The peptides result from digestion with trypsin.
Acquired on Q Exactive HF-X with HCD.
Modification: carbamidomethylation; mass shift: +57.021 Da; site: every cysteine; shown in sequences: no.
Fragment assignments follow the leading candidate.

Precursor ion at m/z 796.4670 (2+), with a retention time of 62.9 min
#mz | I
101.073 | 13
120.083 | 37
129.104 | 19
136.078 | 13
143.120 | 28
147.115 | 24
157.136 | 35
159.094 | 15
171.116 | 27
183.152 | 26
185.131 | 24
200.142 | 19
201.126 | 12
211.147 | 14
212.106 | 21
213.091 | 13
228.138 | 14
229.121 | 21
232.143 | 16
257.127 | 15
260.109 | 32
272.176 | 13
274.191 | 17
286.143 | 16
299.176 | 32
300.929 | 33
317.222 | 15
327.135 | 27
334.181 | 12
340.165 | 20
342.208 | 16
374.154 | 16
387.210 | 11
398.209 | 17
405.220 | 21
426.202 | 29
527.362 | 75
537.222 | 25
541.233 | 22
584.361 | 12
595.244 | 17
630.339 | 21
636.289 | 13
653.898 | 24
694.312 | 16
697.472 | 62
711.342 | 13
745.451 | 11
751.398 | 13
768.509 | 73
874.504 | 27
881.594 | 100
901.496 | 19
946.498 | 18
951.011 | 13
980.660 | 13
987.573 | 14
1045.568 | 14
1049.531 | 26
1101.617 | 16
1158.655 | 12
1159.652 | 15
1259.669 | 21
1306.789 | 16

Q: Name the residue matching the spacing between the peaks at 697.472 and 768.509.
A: Gap of 71.037 observed, consistent with residue mass 71.037 for alanine (A).

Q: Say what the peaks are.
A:
147.115 y1
317.222 y3
527.362 y5
697.472 y7
768.509 y8
881.594 y9
980.660 y10
1306.789 y13
653.898 y13++
171.116 b2
286.143 b3
711.342 b7
129.104 y1-H2O
595.244 b6-NH3
694.312 b7-NH3
143.120 a2
327.135 int PDN
426.202 int PDNV

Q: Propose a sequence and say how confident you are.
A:
* GIDPDNVLAGLPIGIK (confidence 0.99)

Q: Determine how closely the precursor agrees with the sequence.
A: Compared with the calculated m/z (796.4563), the error amounts to +13.4 ppm.

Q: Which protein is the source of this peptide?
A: Glutamyl-tRNA(Gln) amidotransferase subunit A (gatA, A0A1D2L951, Brochothrix thermosphacta), residues 62 to 77.

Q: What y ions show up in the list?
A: y1, y3, y5, y7, y8, y9, y10 and y13.

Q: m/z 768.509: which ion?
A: m/z 768.509, ion y8, the last 8 residues (AGLPIGIK), charge 1+.